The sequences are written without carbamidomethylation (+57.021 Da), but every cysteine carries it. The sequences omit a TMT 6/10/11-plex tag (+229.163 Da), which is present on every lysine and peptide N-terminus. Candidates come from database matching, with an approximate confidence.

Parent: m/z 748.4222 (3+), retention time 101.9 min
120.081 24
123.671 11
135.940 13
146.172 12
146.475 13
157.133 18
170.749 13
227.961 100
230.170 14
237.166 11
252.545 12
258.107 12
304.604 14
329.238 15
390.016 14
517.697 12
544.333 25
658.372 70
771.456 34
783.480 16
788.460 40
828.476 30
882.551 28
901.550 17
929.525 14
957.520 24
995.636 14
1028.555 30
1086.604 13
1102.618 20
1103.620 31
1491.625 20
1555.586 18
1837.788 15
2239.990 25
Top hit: VTNNLGEAINSIVLNVTSR
Chance of being right: 99%
Competing matches: nothing close
Calculated monoisotopic mass: 2242.2484 Da
Precursor mass error: -1.6 ppm
Explained intensity: 43%
Bond coverage: 10 of 18
Observed mass: 2242.245 Da
Stretches of unproven order: T2-N3, N10-S11, V13-R19
Peak labels:
  788.460 y7
  901.550 y8
  1102.618 y10
  329.238 b1
  544.333 b3
  658.372 b4
  771.456 b5
  828.476 b6
  957.520 b7
  1028.555 b8
  929.525 a7
  258.107 internal GEA
  230.170 tag ion

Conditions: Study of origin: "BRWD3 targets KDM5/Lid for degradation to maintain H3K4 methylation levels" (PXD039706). In terms of species, the sample is from Drosophila melanogaster. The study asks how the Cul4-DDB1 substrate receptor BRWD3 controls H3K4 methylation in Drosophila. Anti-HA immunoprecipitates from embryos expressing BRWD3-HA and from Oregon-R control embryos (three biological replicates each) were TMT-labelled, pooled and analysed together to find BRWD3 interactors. Experimental condition: material: embryos; time: 18-24 h after egg laying; extract: anti-HA immunoprecipitation; mixed conditions: BRWD3-HA IP and Oregon-R control IP, 3 replicates each. Protease for the digest: trypsin. Spectra were acquired by HCD fragmentation; the instrument was Orbitrap Fusion.